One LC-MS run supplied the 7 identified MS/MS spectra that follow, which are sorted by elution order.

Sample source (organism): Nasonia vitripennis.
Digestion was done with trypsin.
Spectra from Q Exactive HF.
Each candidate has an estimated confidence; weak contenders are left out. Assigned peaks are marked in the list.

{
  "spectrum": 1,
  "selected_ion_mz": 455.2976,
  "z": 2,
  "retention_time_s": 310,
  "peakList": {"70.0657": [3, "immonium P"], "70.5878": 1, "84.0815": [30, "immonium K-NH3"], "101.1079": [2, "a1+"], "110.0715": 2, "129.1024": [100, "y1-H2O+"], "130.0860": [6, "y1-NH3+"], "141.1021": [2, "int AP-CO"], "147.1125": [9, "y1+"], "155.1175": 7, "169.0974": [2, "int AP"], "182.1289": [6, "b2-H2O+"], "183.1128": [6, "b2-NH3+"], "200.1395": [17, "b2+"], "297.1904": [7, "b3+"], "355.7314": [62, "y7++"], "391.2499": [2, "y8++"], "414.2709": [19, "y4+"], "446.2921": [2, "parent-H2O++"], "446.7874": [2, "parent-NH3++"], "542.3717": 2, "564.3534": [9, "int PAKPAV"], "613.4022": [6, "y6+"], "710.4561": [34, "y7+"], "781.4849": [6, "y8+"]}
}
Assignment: KAPAKPAVK (99%)

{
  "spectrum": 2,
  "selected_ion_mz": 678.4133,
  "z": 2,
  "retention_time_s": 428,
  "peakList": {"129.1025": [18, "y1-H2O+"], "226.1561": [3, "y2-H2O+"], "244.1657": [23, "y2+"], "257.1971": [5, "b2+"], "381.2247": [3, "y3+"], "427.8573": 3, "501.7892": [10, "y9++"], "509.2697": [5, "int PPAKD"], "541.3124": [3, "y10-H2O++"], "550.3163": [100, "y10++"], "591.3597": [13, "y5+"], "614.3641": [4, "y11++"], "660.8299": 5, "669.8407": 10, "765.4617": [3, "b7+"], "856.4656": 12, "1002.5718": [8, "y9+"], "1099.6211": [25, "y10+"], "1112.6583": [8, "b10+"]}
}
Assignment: KKPPAKDPIHPK (99%)

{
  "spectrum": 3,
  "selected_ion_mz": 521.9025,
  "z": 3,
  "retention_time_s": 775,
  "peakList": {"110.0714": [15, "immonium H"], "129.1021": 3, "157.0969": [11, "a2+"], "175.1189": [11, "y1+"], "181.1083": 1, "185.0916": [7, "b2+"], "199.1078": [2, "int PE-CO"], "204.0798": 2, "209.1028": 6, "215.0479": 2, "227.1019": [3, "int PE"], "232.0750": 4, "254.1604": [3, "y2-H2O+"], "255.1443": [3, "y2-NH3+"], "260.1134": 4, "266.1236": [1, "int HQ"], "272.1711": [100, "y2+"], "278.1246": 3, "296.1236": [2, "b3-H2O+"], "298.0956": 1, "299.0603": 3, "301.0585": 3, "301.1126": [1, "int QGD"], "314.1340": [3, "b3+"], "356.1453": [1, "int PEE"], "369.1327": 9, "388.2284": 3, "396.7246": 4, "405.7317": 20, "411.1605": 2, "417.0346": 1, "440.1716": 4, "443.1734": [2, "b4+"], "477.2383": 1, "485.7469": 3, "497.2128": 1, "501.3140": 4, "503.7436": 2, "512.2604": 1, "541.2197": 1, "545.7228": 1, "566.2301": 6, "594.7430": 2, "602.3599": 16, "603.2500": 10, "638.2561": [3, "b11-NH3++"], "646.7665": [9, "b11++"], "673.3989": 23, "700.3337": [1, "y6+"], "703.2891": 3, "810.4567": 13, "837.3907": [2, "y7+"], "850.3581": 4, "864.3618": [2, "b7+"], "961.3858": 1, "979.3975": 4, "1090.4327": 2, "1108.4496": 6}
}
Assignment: SPEEFHHQQGDPR (99%)

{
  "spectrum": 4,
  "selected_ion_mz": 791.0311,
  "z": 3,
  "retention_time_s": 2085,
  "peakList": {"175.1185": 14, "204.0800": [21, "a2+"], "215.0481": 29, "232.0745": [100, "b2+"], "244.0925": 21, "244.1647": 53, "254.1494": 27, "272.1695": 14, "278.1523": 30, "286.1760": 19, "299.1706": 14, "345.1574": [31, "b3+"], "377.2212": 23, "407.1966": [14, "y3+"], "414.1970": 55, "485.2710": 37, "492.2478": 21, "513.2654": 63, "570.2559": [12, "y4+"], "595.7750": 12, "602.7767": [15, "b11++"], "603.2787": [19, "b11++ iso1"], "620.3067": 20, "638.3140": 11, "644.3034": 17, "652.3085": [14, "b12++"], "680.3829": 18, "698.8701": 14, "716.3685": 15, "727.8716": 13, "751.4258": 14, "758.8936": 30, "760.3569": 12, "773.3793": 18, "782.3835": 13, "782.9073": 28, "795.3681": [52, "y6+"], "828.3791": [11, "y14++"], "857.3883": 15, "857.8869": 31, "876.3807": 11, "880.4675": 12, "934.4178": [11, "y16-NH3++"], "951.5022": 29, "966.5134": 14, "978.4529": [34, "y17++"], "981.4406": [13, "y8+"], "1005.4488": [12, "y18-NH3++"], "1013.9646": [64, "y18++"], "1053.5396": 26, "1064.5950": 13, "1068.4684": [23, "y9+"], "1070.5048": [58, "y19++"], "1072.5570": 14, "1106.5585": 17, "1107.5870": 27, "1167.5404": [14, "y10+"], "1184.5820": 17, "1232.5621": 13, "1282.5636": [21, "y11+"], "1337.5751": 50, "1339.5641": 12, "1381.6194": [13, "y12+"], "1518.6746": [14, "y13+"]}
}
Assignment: AC[Carbamidomethyl]IAAQTHHVDVSGEPQYMEK (99%)
Looks chimeric with: SVVLMSHLGRPDGSK (2+, m/z 791.92): b3+ 286.1760, y7+ 716.3685, y9+ 966.5134, y10+ 1053.5396, y11+ 1184.5820

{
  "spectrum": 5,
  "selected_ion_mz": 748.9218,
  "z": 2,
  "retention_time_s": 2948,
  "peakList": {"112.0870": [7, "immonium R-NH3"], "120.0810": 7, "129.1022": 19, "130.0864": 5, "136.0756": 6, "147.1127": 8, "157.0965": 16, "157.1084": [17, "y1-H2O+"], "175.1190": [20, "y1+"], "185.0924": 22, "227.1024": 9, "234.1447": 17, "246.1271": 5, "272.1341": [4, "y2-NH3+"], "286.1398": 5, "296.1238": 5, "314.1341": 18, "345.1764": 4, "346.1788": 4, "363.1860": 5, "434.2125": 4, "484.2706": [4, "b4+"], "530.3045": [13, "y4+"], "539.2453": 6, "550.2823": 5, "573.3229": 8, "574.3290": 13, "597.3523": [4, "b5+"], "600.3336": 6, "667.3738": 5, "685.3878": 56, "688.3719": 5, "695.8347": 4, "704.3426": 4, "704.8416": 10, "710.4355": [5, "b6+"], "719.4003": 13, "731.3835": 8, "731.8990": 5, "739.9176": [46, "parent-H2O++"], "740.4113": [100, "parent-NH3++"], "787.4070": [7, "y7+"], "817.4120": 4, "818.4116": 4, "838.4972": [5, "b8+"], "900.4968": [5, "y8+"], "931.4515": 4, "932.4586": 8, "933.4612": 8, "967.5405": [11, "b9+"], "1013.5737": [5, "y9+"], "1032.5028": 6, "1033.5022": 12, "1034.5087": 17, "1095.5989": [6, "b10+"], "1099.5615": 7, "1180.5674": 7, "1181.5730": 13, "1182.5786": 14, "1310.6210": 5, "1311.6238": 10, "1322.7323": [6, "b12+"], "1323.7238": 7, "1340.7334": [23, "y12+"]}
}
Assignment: RPMVILGAEQLNR (99%)

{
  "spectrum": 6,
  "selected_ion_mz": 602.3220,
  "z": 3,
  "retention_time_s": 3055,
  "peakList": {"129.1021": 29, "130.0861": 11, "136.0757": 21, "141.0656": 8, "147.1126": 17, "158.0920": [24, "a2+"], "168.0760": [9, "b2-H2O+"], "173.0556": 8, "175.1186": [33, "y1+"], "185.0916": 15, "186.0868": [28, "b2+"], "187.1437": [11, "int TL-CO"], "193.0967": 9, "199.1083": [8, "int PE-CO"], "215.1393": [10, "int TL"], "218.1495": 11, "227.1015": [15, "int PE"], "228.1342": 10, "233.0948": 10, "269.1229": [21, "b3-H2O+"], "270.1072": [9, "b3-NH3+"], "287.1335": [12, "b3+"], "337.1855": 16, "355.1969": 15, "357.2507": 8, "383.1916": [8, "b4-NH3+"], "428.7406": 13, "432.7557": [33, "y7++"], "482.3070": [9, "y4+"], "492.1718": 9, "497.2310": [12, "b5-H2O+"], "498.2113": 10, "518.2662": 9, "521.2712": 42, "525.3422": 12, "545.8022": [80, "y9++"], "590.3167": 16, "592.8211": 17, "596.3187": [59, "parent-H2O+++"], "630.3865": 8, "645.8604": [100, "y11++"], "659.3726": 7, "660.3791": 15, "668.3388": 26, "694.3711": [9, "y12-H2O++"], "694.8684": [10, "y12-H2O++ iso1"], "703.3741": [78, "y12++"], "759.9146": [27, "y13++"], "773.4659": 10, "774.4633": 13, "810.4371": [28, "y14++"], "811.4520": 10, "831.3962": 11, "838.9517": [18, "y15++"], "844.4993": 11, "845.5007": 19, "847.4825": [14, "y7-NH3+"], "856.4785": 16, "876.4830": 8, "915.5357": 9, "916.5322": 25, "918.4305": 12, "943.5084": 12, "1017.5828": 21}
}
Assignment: QGTLDSLPEPERPPLR (99%)

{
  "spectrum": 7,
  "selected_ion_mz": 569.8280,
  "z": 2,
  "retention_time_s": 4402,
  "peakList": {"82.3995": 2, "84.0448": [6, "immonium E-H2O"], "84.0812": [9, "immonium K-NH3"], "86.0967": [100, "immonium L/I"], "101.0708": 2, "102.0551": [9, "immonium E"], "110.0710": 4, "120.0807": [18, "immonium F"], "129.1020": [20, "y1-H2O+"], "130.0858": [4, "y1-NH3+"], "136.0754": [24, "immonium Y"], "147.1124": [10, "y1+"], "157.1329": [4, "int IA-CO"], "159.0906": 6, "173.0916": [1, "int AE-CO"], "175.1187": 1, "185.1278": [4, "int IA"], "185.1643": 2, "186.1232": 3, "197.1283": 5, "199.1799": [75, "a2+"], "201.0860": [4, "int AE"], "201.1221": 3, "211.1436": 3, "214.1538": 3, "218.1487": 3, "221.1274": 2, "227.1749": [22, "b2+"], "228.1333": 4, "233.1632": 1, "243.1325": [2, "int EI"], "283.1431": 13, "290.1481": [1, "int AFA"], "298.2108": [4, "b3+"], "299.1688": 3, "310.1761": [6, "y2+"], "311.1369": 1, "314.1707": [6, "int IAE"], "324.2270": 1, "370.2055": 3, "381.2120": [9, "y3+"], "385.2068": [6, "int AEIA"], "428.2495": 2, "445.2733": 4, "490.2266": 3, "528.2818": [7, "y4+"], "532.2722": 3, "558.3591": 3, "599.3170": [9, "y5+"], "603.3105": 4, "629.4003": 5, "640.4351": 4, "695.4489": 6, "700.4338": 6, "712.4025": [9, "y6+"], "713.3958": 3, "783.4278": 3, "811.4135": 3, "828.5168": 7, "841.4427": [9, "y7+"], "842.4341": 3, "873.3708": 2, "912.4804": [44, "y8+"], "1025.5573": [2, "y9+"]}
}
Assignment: LIAEIAFAYK (99%)